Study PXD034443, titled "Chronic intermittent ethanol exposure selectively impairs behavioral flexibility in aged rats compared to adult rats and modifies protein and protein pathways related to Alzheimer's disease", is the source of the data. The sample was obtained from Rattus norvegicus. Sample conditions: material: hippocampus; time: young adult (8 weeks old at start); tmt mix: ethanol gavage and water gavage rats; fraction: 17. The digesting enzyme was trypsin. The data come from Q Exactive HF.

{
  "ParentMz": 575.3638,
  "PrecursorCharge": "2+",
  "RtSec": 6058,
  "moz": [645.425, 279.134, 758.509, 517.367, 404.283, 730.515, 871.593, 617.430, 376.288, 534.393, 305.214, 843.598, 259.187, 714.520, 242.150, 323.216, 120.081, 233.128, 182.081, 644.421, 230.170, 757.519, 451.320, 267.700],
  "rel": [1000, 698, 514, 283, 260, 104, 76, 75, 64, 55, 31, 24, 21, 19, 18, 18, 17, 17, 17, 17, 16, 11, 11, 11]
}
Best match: (tmtpro)-VIQIIPY
Confidence: 0.50
Runners-up: (tmtpro)-VLQIIPY 0.50
The I/L forms fit the peaks equally well.
Observed mass: 1148.713 Da
Annotated peaks, taking the likeliest candidate: [(182.08, "y1"), (279.13, "y2"), (404.28, "b1"), (517.37, "b2"), (645.43, "b3"), (758.51, "b4"), (871.59, "b5"), (376.29, "a1"), (617.43, "a3"), (730.52, "a4"), (843.60, "a5"), (242.15, "internal IQ"), (305.21, "intact tag")]